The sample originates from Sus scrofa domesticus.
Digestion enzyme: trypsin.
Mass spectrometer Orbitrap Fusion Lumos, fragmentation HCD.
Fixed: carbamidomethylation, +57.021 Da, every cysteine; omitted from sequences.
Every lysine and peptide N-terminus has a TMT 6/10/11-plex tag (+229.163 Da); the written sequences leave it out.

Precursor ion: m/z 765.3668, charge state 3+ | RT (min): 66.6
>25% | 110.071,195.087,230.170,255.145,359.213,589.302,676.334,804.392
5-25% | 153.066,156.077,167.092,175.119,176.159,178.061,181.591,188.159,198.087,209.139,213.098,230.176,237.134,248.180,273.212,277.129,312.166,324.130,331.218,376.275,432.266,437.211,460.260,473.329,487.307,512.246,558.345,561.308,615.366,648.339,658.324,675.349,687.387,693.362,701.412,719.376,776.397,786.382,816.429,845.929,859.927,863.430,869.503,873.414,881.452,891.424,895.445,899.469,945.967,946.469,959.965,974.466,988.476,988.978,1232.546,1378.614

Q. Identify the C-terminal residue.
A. It is valine (V).

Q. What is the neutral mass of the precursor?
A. The neutral mass is 2293.079 Da, from (m/z − 1.00728) × 3.

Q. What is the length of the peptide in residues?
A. The peptide is 16 residues long.

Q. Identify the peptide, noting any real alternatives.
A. ETESQSM(ox)EEEKAEGHV
Certainty: 0.99

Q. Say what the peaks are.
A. y2 255.145 | y3 312.166 | y5 512.246 | y6 869.503 | b1 359.213 | b2 460.260 | b3 589.302 | b4 676.334 | b5 804.392 | b6 891.424 | y2-18 237.134 | b4-18 658.324 | b5-18 786.382 | b6-18 873.414 | b7-64 974.466 | b9-64 1232.546 | a1 331.218 | a2 432.266 | a3 561.308 | a4 648.339 | a5 776.397 | a6 863.430 | int(GH-28) 167.092 | int(GH) 195.087 | int(EGH) 324.130 | int(EK) 487.307 | int(EKA) 558.345 | int(KAEG) 615.366 | int(EEKA) 687.387 | imm H 110.071 | intact tag 230.170

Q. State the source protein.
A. peptidylprolyl isomerase (FKBP5, A0A4X1SXB9), residues 478 to 493.

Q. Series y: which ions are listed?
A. y2, y3, y5 and y6.

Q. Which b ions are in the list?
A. b1, b2, b3, b4, b5 and b6.